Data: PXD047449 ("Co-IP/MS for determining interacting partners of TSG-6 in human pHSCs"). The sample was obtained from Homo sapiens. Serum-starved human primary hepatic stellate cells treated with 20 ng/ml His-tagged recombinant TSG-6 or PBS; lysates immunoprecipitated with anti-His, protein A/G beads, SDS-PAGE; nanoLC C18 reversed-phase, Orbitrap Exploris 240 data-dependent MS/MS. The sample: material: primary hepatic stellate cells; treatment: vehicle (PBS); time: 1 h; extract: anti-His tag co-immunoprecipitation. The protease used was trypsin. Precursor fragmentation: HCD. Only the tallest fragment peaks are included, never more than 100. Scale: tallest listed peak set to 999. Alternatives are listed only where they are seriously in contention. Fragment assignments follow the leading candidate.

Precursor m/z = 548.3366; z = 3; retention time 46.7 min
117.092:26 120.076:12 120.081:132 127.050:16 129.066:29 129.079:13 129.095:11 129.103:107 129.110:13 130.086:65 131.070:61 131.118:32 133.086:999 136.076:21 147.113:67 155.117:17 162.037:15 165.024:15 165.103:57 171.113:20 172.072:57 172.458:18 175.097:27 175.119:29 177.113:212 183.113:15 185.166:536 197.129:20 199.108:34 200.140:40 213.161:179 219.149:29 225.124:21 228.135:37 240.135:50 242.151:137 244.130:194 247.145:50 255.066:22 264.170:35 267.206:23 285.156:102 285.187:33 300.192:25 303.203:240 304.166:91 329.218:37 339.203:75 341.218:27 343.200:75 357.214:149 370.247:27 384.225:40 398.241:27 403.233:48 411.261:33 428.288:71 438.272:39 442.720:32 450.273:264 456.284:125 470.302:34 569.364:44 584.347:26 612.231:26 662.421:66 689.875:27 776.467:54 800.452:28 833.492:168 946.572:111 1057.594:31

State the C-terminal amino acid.
Residue: lysine (K).

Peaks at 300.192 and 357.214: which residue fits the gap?
Delta = 57.022; match: glycine (G) (residue mass 57.021).

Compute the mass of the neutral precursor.
Using (m/z − 1.00728) × 3, the mass is 1641.988 Da.

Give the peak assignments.
  147.113 y1 +K
  303.203 y2 +K[Formyl]
  450.273 y3 +F
  662.421 y5 +IV
  776.467 y6 +N
  833.492 y7 +G
  946.572 y8 +L
  213.161 b2 +VI
  300.192 b3 +S
  357.214 b4 +G
  456.284 b5 +V
  569.364 b6 +L
  129.103 y1-H2O
  130.086 y1-NH3
  1057.594 y9-NH3
  339.203 b4-H2O
  438.272 b5-H2O
  185.166 a2
  329.218 a4
  428.288 a5
  171.113 LG internal
  172.072 GN internal
  200.140 NI-CO internal
  219.149 VF-CO internal
  228.135 NI internal
  242.151 LQ internal
  244.130 SGV internal
  247.145 VF internal
  285.156 LGN internal
  304.166 FK[Formyl] internal
  341.218 VLQ internal
  384.225 GNIV internal
  398.241 GVLQ internal
  403.233 VFK[Formyl] internal
  120.081 imm(F)

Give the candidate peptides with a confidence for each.
VISGVLQLGNIVFK[Formyl]K
Est. probability: 0.90
Next best: none

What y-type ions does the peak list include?
y1, y2, y3, y5, y6, y7 and y8.

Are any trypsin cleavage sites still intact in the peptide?
No missed cleavages.

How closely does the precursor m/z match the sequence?
The theoretical m/z is 548.3345, which gives an error of +3.8 ppm.